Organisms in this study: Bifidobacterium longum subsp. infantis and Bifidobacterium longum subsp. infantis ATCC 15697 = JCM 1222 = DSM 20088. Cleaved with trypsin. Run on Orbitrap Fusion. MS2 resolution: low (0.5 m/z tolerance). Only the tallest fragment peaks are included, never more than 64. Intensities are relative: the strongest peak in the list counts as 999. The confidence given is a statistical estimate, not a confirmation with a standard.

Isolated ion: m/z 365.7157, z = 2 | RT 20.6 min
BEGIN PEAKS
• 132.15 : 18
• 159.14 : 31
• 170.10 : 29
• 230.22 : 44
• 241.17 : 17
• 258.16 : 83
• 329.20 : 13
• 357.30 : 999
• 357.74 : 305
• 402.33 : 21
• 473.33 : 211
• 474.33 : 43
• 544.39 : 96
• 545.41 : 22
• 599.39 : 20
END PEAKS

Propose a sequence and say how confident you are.
1. WAALAAK - 0.98

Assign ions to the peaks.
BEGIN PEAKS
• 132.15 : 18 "none"
• 159.14 : 31 "none"
• 170.10 : 29 "none"
• 230.22 : 44 "a2"
• 241.17 : 17 "none"
• 258.16 : 83 "b2"
• 329.20 : 13 "b3"
• 357.30 : 999 "none"
• 357.74 : 305 "none"
• 402.33 : 21 "y4"
• 473.33 : 211 "y5"
• 474.33 : 43 "y5 isotope"
• 544.39 : 96 "y6"
• 545.41 : 22 "y6 isotope"
• 599.39 : 20 "none"
END PEAKS

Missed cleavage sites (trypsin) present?
No missed cleavages.

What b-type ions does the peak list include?
b2 and b3.

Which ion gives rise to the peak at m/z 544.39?
The peak at m/z 544.39 is y6: the last 6 residues (AALAAK), charge 1+.